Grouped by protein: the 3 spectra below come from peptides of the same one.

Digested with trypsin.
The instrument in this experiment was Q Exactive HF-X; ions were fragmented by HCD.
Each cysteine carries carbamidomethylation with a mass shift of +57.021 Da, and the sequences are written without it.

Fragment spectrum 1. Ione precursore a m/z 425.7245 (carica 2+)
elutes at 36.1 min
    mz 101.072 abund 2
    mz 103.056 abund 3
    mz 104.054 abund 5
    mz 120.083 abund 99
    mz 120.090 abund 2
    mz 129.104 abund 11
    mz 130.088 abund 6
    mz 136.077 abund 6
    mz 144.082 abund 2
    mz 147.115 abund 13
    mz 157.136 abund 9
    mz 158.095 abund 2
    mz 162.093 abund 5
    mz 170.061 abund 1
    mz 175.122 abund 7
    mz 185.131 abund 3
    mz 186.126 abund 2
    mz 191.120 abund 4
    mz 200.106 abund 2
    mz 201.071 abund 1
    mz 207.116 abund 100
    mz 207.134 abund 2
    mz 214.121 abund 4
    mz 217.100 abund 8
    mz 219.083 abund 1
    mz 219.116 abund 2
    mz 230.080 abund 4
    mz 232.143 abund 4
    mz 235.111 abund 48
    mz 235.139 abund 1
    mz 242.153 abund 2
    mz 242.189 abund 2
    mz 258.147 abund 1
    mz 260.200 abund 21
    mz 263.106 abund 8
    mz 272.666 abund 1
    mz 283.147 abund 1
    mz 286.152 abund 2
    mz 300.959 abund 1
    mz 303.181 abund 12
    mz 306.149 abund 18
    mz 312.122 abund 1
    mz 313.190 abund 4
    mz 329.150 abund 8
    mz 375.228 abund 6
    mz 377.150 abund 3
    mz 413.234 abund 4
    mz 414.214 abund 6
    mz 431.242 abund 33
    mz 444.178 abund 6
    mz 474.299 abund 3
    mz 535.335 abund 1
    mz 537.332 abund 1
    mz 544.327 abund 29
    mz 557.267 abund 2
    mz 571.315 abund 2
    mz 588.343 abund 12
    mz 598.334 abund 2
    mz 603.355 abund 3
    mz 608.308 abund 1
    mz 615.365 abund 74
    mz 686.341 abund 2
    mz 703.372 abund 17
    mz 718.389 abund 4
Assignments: 147.115 = y1+, 260.200 = y2+, 375.228 = y3+, 474.299 = y4+, 588.343 = y5+, 703.372 = y6+, 263.106 = b2+, 377.150 = b3+, 129.104 = y1-H2O+, 130.088 = y1-NH3+, 242.189 = y2-H2O+, 571.315 = y5-NH3+, 686.341 = y6-NH3+, 235.111 = a2+, 329.150 = internal DNV, 444.178 = internal DNVD, 120.083 = imm. F
Top hit: FDNVDIK
ID confidence: near certain, 99%
Looks chimeric with: SFAIQAGR [z=2] - 175.122 = y1+, 232.143 = y2+, 303.181 = y3+, 306.149 = b3+, 431.242 = y4+, 544.327 = y5+, 615.365 = y6+

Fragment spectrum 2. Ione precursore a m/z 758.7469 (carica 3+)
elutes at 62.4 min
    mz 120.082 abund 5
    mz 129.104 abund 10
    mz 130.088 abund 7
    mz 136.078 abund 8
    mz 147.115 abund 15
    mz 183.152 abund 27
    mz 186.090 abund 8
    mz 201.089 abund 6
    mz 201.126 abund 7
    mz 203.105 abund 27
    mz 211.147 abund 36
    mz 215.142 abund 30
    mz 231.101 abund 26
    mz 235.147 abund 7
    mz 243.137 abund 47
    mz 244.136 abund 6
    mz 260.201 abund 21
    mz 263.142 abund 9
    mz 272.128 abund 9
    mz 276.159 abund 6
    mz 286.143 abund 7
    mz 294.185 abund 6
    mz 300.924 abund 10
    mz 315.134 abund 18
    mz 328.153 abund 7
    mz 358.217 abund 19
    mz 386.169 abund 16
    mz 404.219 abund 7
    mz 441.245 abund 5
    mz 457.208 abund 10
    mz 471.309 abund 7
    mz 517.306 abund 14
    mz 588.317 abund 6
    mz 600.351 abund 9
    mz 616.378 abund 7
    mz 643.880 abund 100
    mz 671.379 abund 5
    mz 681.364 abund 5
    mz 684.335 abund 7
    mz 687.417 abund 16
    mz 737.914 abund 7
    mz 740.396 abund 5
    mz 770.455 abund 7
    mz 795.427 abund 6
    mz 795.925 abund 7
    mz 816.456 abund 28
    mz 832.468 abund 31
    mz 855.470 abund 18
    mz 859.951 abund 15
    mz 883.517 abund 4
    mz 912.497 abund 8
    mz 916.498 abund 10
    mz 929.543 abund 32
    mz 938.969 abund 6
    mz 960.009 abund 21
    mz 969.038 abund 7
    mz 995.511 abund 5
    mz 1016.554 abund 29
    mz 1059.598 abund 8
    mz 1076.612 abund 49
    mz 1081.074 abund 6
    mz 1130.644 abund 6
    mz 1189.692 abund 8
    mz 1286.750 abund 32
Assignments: 147.115 = y1+, 260.201 = y2+, 681.364 = y11++, 737.914 = y12++, 795.427 = y13++, 859.951 = y14++, 916.498 = y15++, 960.009 = y16++, 1016.554 = y17++, 1081.074 = y18++, 243.137 = b2+, 129.104 = y1-H2O+, 130.088 = y1-NH3+, 215.142 = a2+, 120.082 = imm. F, 795.925 = y13++ isotope
Top hit: IELSLEDLLNQRFDNVDIK
ID confidence: near certain, 99%
Looks chimeric with: TEPLFLEAVLQEK [z=2] - 231.101 = b2+, 276.159 = y2+, 328.153 = b3+, 404.219 = y3+, 517.306 = y4+, 616.378 = y5+, 687.417 = y6+, 816.456 = y7+, 929.543 = y8+, 1076.612 = y9+, 1189.692 = y10+, 1286.750 = y11+

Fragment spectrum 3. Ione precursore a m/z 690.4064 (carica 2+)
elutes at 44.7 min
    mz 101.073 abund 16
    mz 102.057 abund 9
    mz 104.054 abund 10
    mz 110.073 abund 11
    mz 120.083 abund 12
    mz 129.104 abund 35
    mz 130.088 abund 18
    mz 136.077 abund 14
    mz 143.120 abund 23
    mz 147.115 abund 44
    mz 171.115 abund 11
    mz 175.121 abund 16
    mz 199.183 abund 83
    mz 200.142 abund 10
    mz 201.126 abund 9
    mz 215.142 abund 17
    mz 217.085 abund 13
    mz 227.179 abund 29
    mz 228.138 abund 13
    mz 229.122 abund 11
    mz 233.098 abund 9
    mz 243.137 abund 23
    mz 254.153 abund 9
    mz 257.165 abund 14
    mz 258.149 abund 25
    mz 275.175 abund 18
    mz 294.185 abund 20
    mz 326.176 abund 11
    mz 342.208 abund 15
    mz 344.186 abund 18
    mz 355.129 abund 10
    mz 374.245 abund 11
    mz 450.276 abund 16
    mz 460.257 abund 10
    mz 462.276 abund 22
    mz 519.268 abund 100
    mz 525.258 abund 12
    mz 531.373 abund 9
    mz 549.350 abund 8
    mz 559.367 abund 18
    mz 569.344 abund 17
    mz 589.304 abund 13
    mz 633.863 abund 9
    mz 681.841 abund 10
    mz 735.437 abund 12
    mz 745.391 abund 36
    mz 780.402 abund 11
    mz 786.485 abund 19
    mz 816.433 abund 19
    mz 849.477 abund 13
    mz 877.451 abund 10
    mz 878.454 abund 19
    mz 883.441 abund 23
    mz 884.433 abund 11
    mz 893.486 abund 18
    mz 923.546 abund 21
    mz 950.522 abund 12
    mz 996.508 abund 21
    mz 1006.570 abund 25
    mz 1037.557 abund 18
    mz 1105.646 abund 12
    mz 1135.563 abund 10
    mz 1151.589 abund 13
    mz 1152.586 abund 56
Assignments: 147.115 = y1+, 275.175 = y2+, 374.245 = y3+, 786.485 = y7+, 923.546 = y8+, 462.276 = y8++, 569.344 = y10++, 633.863 = y11++, 243.137 = b2+, 344.186 = b3+, 780.402 = b7+, 893.486 = b8+, 1006.570 = b9+, 1105.646 = b10+, 129.104 = y1-H2O+, 130.088 = y1-NH3+, 257.165 = y2-H2O+, 258.149 = y2-NH3+, 326.176 = b3-H2O+, 215.142 = a2+, 342.208 = internal DLL, 101.073 = imm. Q, 102.057 = imm. E, 110.073 = imm. H
Top hit: IETLHADLLVQK
ID confidence: near certain, 99%
Looks chimeric with: RPNTDELGLEQAGVEVGER [z=3] - 175.121 = y1+, 460.257 = y4+, 589.304 = y5+, 745.391 = y7+, 816.433 = y8+, 883.441 = b8+

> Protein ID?
Diaminopimelate epimerase (dapF, A0AAW9K2Y6, Carnobacterium maltaromaticum).

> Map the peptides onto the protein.
IETLHADLLVQK (105-116), IELSLEDLLNQRFDNVDIK (292-310), FDNVDIK (304-310).

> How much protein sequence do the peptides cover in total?
31 of the 332 residues, or 9%.